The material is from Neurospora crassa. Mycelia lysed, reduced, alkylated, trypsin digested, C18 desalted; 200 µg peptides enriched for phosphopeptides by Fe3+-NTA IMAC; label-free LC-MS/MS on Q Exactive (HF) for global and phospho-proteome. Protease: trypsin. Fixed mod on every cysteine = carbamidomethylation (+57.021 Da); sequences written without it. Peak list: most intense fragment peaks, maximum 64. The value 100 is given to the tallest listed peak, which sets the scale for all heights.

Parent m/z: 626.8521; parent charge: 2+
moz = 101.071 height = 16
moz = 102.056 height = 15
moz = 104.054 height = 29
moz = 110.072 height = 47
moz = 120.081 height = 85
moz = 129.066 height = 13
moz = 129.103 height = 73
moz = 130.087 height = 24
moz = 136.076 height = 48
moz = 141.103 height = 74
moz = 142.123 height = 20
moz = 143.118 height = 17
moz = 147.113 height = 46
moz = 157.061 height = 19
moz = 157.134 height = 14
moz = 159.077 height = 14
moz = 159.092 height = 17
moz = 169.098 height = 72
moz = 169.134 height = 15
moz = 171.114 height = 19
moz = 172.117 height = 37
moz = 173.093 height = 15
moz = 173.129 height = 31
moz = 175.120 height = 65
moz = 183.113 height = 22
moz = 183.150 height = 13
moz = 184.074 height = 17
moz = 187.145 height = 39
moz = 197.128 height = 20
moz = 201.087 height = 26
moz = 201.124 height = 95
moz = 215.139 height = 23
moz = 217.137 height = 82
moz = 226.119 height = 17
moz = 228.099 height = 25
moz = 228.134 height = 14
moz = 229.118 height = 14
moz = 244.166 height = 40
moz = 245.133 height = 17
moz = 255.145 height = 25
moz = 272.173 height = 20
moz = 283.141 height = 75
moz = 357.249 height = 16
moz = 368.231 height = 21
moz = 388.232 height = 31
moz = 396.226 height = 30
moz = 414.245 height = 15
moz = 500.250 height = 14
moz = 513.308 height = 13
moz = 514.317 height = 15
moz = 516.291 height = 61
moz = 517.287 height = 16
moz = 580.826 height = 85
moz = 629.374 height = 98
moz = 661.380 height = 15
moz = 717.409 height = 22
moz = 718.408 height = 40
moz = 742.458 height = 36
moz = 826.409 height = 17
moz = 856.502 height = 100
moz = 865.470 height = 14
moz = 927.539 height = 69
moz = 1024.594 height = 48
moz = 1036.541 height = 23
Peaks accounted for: 101.071 [immonium Q]; 201.124 [a2]; 229.118 [b2]; 283.141 [int. PAN]; 388.232 [y3]; 396.226 [int. LPAN]; 516.291 [y4]; 629.374 [y5]; 742.458 [y6]; 856.502 [y7]; 865.470 [b8]; 927.539 [y8]; 1024.594 [y9]
ID: DLPANLLQAQR(me)
Match probability: 0.30
Measured neutral mass: 1251.690 Da